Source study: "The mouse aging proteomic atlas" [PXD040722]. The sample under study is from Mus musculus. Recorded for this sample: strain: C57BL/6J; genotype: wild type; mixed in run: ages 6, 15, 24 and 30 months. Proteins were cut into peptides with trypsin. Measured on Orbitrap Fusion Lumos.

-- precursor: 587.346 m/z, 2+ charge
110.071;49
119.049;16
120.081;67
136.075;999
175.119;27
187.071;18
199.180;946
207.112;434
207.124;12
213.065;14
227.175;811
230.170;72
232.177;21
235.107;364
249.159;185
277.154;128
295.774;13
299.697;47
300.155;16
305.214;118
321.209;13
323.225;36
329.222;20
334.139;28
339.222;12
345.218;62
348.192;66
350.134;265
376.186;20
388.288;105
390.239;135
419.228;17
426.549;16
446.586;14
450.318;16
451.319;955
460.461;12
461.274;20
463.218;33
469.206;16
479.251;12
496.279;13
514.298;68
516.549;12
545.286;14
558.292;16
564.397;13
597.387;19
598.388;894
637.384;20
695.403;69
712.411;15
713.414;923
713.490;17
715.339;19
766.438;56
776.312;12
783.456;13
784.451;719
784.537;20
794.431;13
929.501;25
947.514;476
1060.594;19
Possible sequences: {"ILYADFK[+304.2071]": "99%"}
Modifications: a TMTpro tag on K7 | Intensity explained: 90% | Backbone bonds with an ion: 6 of 6 | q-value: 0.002 | Order not shown by the fragments: none
Assigned peaks: y1+ = 451.319, y2+ = 598.388, y3+ = 713.414, y4+ = 784.451, y5+ = 947.514, y6+ = 1060.594, b2+ = 227.175, b3+ = 390.239, b4+ = 461.274, y3-H2O+ = 695.403, y4-H2O+ = 766.438, y5-H2O+ = 929.501, b5-H2O+ = 558.292, a2+ = 199.180, internal AD = 187.071, internal YA-CO = 207.112, internal YA = 235.107, internal LY-CO = 249.159, internal LY = 277.154, internal ADF = 334.139, internal LYA = 348.192, internal YAD = 350.134, internal LYAD = 463.218, imm. F = 120.081, imm. Y = 136.075, intact tag = 305.214